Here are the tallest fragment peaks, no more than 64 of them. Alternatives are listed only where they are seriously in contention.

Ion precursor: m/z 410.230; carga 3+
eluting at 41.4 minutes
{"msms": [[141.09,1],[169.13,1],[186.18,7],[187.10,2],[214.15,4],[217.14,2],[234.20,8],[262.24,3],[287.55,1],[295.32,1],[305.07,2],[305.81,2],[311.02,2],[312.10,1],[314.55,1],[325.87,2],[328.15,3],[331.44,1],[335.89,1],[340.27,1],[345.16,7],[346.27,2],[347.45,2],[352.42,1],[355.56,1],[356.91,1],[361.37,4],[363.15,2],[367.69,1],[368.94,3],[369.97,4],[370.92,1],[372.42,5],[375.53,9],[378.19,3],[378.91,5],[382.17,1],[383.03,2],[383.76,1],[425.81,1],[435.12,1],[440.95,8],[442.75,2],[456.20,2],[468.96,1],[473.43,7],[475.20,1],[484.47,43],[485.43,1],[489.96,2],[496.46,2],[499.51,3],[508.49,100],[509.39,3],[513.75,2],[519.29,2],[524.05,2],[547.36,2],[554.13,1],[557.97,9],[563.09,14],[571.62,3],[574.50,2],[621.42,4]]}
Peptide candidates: {"NVGRDITQGLR": "confident, 98%"}
PTMs: none | Intensity explained: 44% | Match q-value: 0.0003 | Measured neutral mass: 1227.668 Da | Residues whose order the peaks leave open: G3-I6, G9-R11
Marked peaks:
186.18	a2
214.15	b2
345.16	y3
378.91	b7^2
473.43	y4
508.49	y9^2
557.97	y10^2
574.50	y5

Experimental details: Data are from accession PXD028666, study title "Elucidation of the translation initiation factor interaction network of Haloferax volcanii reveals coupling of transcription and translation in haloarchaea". Sample source (organism): Haloferax volcanii. The study maps the protein-protein interaction network of archaeal translation initiation factors and RNA polymerase subunits in Haloferax volcanii. N-terminally His6-tagged baits were overproduced in deletion or wild-type strains, affinity isolated under high salt, and co-isolated proteins identified by LC-MS/MS, with DHFR-overproducing and empty-vector strains as negative controls, in three biological replicates. Experimental condition: material: cytoplasmic extract, nickel affinity eluate; extract: His6-tag co-affinity isolation, tryptic digest. The peptides result from digestion with trypsin. Acquisition details: instrument LTQ Orbitrap Velos, fragmentation CID. Fragment m/z values are accurate only to about 0.5.